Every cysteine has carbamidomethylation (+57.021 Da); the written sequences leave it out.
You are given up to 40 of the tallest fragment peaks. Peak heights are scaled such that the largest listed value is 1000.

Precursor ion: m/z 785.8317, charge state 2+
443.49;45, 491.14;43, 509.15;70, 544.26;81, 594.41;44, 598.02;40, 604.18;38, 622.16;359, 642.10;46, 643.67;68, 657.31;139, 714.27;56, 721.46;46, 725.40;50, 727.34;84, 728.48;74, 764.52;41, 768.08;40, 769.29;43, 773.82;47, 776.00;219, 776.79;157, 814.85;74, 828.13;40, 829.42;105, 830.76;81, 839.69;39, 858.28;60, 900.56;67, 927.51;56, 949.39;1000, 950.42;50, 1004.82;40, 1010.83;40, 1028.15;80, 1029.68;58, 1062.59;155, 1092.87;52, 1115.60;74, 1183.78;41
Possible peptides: {"DDMFLPTGTDESDK": "tentative"}
Fragment ions: 491.14 [b4-H2O+], 509.15 [b4+], 604.18 [b5-H2O+], 622.16 [b5+], 949.39 [y9+], 1062.59 [y10+]

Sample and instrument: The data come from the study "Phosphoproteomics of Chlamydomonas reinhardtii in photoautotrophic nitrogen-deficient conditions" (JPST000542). Recorded for this sample: organism: Chlamydomonas reinhardtii; material: cells; genotype: wild type; medium: photoautotrophic, nitrogen-deficient, air with 5% CO2. Digested with trypsin. The instrument was LTQ Orbitrap. The fragment scans are low resolution (about ±0.5 m/z).